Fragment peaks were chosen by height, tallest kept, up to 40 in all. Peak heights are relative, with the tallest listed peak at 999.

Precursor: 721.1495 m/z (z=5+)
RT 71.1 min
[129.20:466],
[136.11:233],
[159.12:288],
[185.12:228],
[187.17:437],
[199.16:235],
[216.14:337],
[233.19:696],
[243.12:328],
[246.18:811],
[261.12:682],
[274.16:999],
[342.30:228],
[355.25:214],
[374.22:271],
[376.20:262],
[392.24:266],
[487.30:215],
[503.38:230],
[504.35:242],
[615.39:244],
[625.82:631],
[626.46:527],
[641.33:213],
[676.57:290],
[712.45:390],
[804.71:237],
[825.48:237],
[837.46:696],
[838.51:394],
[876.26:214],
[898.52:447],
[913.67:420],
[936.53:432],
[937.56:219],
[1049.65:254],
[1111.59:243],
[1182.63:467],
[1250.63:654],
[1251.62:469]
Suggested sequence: SWVNQMESQTGEASKLPYDVTPEQALAHEEVK
ID confidence: 90%
Next best: none found
Modifications: none | Precursor mass error: +1.9 ppm | Share of listed intensity explained: 47% | Precursor neutral mass: 3600.711 Da | Residues the ladder does not order: S1-W2, V3-Q5, M6-T10, G11-L16, P17-V20, P22-A25, V31-K32
Peak assignments: 129.20 y_1-H2O; 136.11 imm. Y; 159.12 imm. W; 246.18 y_2; 274.16 b_2; 355.25 b_3-H2O; 487.30 b_4 or y_4-NH3; 504.35 y_4; 615.39 b_5; 625.82 y_11^2; 641.33 y_5; 676.57 y_12^2; 712.45 y_6; 804.71 y_22^3; 825.48 y_7; 913.67 y_16^2; 1250.63 y_11; 1251.62 y_11+i

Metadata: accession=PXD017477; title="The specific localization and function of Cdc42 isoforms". Organism: Homo sapiens. Recorded for this sample: strain: HEK; material: cell lysate; extract: GFP-Trap immunoprecipitation, on-bead trypsin/LysC digest; time: 2 days after transfection. Digested with trypsin. Setup: Orbitrap Fusion, HCD. Fragment tolerance: 0.5 m/z.